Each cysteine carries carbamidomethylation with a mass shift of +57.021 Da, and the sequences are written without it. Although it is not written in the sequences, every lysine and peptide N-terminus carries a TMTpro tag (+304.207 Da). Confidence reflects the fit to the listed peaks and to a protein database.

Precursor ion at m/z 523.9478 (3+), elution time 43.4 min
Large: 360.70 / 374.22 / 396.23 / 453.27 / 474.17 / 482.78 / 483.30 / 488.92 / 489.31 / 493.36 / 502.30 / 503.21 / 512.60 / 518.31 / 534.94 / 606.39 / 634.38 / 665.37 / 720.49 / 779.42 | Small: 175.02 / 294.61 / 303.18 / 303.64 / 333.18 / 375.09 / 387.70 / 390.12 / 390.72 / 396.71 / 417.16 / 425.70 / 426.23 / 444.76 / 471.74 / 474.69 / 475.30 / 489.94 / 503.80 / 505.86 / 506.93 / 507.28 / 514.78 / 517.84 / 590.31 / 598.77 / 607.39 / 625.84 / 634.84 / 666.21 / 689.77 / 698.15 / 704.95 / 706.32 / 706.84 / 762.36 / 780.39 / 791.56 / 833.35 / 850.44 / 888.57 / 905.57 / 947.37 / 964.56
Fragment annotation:
534.94	b7++
606.39	b3
396.23	b5++
502.30	y4
482.78	y8++
374.22	y3
665.37	y5
360.70	b4++
493.36	b2
779.42	y6
720.49	b4
453.27	b6++
634.38	b9++
518.31	parent-H2O+++
503.21	y4 isotope
303.18	y2
762.36	y6-NH3
905.57	b6
333.18	y5++
791.56	b5
607.39	b3 isotope
425.70	y7++
666.21	y5 isotope
780.39	y6 isotope
964.56	y8
850.44	y7
375.09	y3 isotope
Best hit: STINANYQAQR 99%
Mods: only the fixed ones
Molecular formula: C60[13C]7H109N19[15N]2O22
Mass error: -1.0 ppm
Matched intensity: 51%
Backbone bonds with an ion: 8 of 10
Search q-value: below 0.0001
Protein: Cytochrome (KY5_7053c, A0A291QK38)
Precursor neutral mass: 1568.822 Da
Order taken from the database: S1-T2, Q10-R11

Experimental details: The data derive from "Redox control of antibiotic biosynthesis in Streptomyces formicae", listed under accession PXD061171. The biological source of the sample is Streptomyces formicae. Sample conditions: material: whole-cell biomass; medium: SFM agar; time: 5 days growth. Cleaved with trypsin. MS/MS on Orbitrap Eclipse, fragmentation by CID. Low-resolution MS/MS; allow 0.5 m/z on fragment masses.